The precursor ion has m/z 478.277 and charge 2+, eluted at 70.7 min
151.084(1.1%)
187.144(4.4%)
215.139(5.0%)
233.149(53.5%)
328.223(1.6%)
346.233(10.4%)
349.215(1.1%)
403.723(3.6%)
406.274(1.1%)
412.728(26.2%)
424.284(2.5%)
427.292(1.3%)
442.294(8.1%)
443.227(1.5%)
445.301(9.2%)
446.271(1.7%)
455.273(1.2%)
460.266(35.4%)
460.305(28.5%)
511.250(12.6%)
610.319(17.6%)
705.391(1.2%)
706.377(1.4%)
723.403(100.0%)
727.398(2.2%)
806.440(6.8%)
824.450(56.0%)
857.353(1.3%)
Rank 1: LPDGQVITI (almost certain)
Modifications: none | Chemical formula: C43H74N10O14 | Intensity explained: 70% | Cleavages seen: 4 of 8 | Precursor neutral mass: 954.539 Da | Order not shown by the fragments: L1-Q5
What each peak is: 215.139 (y2-H2O) | 233.149 (y2) | 328.223 (y3-H2O) | 346.233 (y3) | 427.292 (y4-H2O) | 445.301 (y4) | 511.250 (b5) | 610.319 (b6) | 705.391 (b7-H2O) | 706.377 (b7-NH3) | 723.403 (b7) | 727.398 (y7-H2O) | 806.440 (b8-H2O) | 824.450 (b8)

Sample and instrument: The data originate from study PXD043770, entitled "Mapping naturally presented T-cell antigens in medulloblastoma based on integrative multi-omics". Origin (species): Homo sapiens. Sample details: material: brain tumor tissue; clinical group: medulloblastoma; extract: HLA class I immunoprecipitation (W6/32). Undigested sample; no protease applied. The measurements used Orbitrap Fusion Lumos as the mass spectrometer and CID for fragmentation.